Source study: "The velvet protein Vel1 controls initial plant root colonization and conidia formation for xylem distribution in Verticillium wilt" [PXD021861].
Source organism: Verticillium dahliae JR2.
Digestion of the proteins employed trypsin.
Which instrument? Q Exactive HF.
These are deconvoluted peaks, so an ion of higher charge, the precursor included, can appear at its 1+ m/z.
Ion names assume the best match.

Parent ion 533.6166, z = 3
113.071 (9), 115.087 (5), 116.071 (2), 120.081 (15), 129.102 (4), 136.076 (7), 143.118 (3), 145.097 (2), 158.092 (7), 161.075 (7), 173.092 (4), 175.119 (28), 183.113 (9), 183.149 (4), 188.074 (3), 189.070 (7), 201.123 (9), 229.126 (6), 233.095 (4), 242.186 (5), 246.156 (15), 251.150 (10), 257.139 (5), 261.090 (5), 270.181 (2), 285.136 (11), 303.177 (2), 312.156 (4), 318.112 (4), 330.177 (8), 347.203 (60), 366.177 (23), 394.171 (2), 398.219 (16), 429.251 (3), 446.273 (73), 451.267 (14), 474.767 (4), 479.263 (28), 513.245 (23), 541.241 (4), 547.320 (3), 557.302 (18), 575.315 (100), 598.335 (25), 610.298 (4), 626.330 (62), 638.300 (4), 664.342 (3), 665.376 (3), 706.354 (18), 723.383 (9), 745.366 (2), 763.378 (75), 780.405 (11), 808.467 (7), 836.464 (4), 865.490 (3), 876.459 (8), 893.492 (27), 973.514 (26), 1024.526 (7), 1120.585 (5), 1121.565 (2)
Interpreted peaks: 175.119 [y1], 246.156 [y2], 347.203 [y3], 446.273 [y4], 575.315 [y5], 706.354 [y6], 763.378 [y7], 876.459 [y8], 973.514 [y9], 1120.585 [y10], 479.263 [b4], 626.330 [b5], 723.383 [b6], 836.464 [b7], 893.492 [b8], 1024.526 [b9], 158.092 [y1-NH3], 330.177 [y3-NH3], 429.251 [y4-NH3], 557.302 [y5-H2O], 745.366 [y7-H2O], 201.123 [a2], 451.267 [a4], 598.335 [a5], 808.467 [a7], 865.490 [a8], 145.097 [TA-CO internal], 161.075 [GM-CO internal], 173.092 [TA internal], 189.070 [GM internal], 233.095 [ME-CO internal], 251.150 [LH internal], 257.139 [HF-CO internal], 261.090 [ME internal], 285.136 [HF internal], 318.112 [GME internal], 366.177 [DLH internal], 398.219 [LHF internal], 513.245 [DLHF internal], 120.081 [immonium F]
Best hit: IDLHFPLGMEVTAR 0.98
Modifications: none | Formula: C72H115N19O20S | Precursor mass error: -0.4 ppm | Matched intensity: 88% | Cleavages seen: 10 of 13 | Protein: DUF6699 domain-containing protein (BJF96_g31, A0A2J8EHD7) | Location: 86-99